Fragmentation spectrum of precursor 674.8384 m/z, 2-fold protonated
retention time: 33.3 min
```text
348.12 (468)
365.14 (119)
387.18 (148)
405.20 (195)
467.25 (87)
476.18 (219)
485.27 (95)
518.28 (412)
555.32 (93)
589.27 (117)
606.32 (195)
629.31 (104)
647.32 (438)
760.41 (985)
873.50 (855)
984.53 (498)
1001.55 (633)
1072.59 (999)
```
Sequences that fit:
* M[Oxidation]EAQILELEEK	0.99
Chemical formula: C57H97N13O22S; Residues whose order the peaks leave open: M1-E2, E9-K11
Peak annotations:
ion	m/z
b3	348.12
y3-H2O	387.18
y3	405.20
b4	476.18
y4	518.28
b5	589.27
y5-H2O	629.31
y5	647.32
y6	760.41
y7	873.50
y8-NH3	984.53
y8	1001.55
y9	1072.59

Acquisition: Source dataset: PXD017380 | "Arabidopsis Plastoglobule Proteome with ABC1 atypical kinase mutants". The sample under study is from Arabidopsis thaliana. Experimental condition: strain: Col-0; time: 2.5 weeks growth; medium: soil, 16 hour photoperiod. Cleaved with trypsin. Acquisition was done on Q Exactive.